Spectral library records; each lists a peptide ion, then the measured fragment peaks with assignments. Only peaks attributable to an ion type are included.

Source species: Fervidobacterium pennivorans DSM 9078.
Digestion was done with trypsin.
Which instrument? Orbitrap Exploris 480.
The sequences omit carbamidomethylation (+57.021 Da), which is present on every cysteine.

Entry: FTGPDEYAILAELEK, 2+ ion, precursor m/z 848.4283
mass 120.081 | intensity 100 | ann immonium F
mass 127.087 | intensity 24 | ann internal GP-CO
mass 129.102 | intensity 55 | ann y1-H2O
mass 130.087 | intensity 17 | ann y1-NH3
mass 136.076 | intensity 45 | ann immonium Y
mass 147.113 | intensity 37 | ann y1
mass 155.081 | intensity 20 | ann internal GP
mass 185.093 | intensity 9 | ann internal PD-CO
mass 185.128 | intensity 10 | ann internal AI
mass 201.087 | intensity 6 | ann internal AE
mass 207.114 | intensity 8 | ann internal YA-CO
mass 213.087 | intensity 31 | ann internal PD
mass 215.140 | intensity 9 | ann internal EL-CO
mass 221.128 | intensity 56 | ann a2
mass 231.113 | intensity 23 | ann b2-H2O
mass 235.109 | intensity 6 | ann internal YA
mass 243.134 | intensity 10 | ann internal EL
mass 249.124 | intensity 20 | ann b2
mass 258.145 | intensity 16 | ann y2-H2O
mass 270.108 | intensity 45 | ann internal GPD
mass 276.156 | intensity 19 | ann y2
mass 288.135 | intensity 16 | ann b3-H2O
mass 314.173 | intensity 14 | ann internal LAE
mass 342.129 | intensity 26 | ann internal PDE
mass 371.155 | intensity 15 | ann internal TGPD
mass 389.240 | intensity 29 | ann y3
mass 399.150 | intensity 22 | ann internal GPDE
mass 427.257 | intensity 8 | ann internal ILAE
mass 500.207 | intensity 8 | ann b5-H2O
mass 505.195 | intensity 8 | ann internal PDEY
mass 518.284 | intensity 26 | ann y4
mass 589.322 | intensity 47 | ann y5
mass 689.319 | intensity 9 | ann internal PDEYAI
mass 695.861 | intensity 18 | ann y12++
mass 702.405 | intensity 71 | ann y6
mass 815.488 | intensity 54 | ann y7
mass 886.525 | intensity 92 | ann y8
mass 1049.586 | intensity 80 | ann y9
mass 1161.594 | intensity 6 | ann y10-NH3
mass 1178.624 | intensity 28 | ann y10
mass 1293.651 | intensity 30 | ann y11
mass 1390.717 | intensity 18 | ann y12
mass 1447.730 | intensity 33 | ann y13
How sure: very strong, 99%

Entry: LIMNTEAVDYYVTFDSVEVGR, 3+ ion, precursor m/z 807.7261
mass 120.081 | intensity 53 | ann immonium F
mass 136.076 | intensity 100 | ann immonium Y
mass 175.119 | intensity 14 | ann y1
mass 199.181 | intensity 19 | ann a2
mass 227.175 | intensity 13 | ann b2
mass 232.140 | intensity 12 | ann y2
mass 300.157 | intensity 5 | ann internal EAV
mass 331.207 | intensity 10 | ann y3
mass 460.249 | intensity 13 | ann y4
mass 559.318 | intensity 4 | ann y5
mass 646.351 | intensity 26 | ann y6
mass 755.379 | intensity 6 | ann b7-H2O
mass 756.368 | intensity 5 | ann b7-NH3
mass 761.382 | intensity 34 | ann y7
mass 872.454 | intensity 5 | ann b8
mass 908.447 | intensity 30 | ann y8
mass 987.482 | intensity 11 | ann b9
mass 1009.493 | intensity 59 | ann y9
mass 1108.566 | intensity 17 | ann y10
mass 1271.625 | intensity 6 | ann y11
How sure: very strong, 99%

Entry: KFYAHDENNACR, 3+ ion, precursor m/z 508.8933
mass 120.081 | intensity 38 | ann immonium F
mass 133.043 | intensity 5 | ann immonium C(cam)
mass 136.076 | intensity 29 | ann immonium Y
mass 158.093 | intensity 10 | ann y1-NH3
mass 175.119 | intensity 80 | ann y1
mass 181.109 | intensity 12 | ann internal AH-CO
mass 209.104 | intensity 26 | ann internal AH
mass 253.094 | intensity 19 | ann internal HD
mass 258.157 | intensity 5 | ann b2-H2O
mass 259.145 | intensity 10 | ann b2-NH3
mass 283.144 | intensity 33 | ann internal FY-CO
mass 311.139 | intensity 15 | ann internal FY
mass 315.656 | intensity 13 | ann b5-NH3++
mass 318.122 | intensity 8 | ann y2-NH3
mass 324.128 | intensity 10 | ann internal AHD
mass 324.173 | intensity 9 | ann b5++
mass 335.150 | intensity 19 | ann y2
mass 372.166 | intensity 10 | ann internal YAH
mass 373.171 | intensity 29 | ann b6-NH3++
mass 381.684 | intensity 14 | ann b6++
mass 406.188 | intensity 26 | ann y3
mass 437.691 | intensity 8 | ann b7-NH3++
mass 487.198 | intensity 7 | ann internal YAHD
mass 493.246 | intensity 7 | ann b4-NH3
mass 499.203 | intensity 10 | ann y8-H2O++
mass 499.694 | intensity 23 | ann y8-NH3++
mass 503.216 | intensity 22 | ann b8++
mass 519.238 | intensity 9 | ann internal FYAH
mass 520.230 | intensity 24 | ann y4
mass 535.216 | intensity 7 | ann y9-NH3++
mass 543.726 | intensity 33 | ann y9++
mass 616.746 | intensity 12 | ann y10-NH3++
mass 617.246 | intensity 18 | ann y5-NH3
mass 625.252 | intensity 34 | ann y10++
mass 634.271 | intensity 56 | ann y5
mass 647.337 | intensity 5 | ann b5
mass 689.790 | intensity 6 | ann y11-H2O++
mass 690.281 | intensity 18 | ann y11-NH3++
mass 698.788 | intensity 41 | ann y11++
mass 745.312 | intensity 13 | ann y6-H2O
mass 746.298 | intensity 13 | ann y6-NH3
mass 763.317 | intensity 55 | ann y6
mass 860.339 | intensity 6 | ann y7-H2O
mass 861.322 | intensity 15 | ann y7-NH3
mass 878.345 | intensity 100 | ann y7
mass 1015.398 | intensity 32 | ann y8
mass 1069.416 | intensity 7 | ann y9-NH3
mass 1086.437 | intensity 28 | ann y9
How sure: very strong, 99%